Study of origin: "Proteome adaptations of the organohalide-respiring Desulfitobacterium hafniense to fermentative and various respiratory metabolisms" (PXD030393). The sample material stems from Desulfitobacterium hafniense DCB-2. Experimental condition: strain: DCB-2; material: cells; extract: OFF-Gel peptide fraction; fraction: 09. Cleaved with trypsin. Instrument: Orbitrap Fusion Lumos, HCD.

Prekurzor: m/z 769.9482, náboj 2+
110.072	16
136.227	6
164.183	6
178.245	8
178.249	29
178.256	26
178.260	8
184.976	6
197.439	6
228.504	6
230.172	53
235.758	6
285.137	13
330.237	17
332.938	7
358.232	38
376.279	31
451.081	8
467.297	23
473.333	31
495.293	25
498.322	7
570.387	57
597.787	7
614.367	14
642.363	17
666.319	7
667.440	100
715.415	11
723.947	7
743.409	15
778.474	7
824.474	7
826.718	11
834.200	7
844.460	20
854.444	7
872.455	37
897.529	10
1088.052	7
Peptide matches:
  [TMT6plex]-QHFTEPPPK[TMT6plex] [firm, 99%]
Chemical formula: C66[13C]8H113N15[15N]2O18 | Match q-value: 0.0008 | Protein match: DNA topoisomerase 1 (topA, B8FRH3) | Protein's organism: Desulfitobacterium hafniense | Measured neutral mass: 1537.882 Da | Order taken from the database: none
Peaks accounted for:
110.072	imm(H)
230.172	intact tag
285.137	int HF
330.237	a1
358.232	b1
376.279	y1
467.297	a2
473.333	y2
495.293	b2
570.387	y3
614.367	a3
642.363	b3
667.440	y4
715.415	a4
743.409	b4
778.474	y5-H2O
844.460	a5
854.444	b5-H2O
872.455	b5
897.529	y6